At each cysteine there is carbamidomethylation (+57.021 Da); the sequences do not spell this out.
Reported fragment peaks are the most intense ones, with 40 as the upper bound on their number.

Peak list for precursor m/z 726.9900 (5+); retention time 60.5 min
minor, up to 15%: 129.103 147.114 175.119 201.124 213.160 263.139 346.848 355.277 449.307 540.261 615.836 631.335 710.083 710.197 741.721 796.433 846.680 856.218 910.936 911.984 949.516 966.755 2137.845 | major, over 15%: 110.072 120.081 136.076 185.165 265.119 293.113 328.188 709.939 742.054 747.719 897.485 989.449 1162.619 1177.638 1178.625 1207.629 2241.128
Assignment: VLDILQHIQTLDPGQHGAVGYLVQHTLEHIER via the M+1 peak (highly likely)
Modified residues: none | Chemical formula: C162H257N47O48 | Matched intensity: 49% | Backbone bonds with an ion: 9 of 31 | Protein: F-box only protein 21 (FBXO21, O94952) | Residues: 450-481 | Order taken from the database: I4-D12, P13-L22, Q24-H25, L27-E31
Peak identities: 110.072: immonium H; 136.076: immonium Y; 175.119: y1; 185.165: a2; 213.160: b2; 328.188: b3; 631.335: y10^2; 747.719: y20^3; 796.433: y6; 897.485: y7; 1162.619: y9; 1177.638: y31^3; 2241.128: y20

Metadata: Sample organism: Homo sapiens. Proteolysis: trypsin. Tandem mass spectra were obtained by HCD.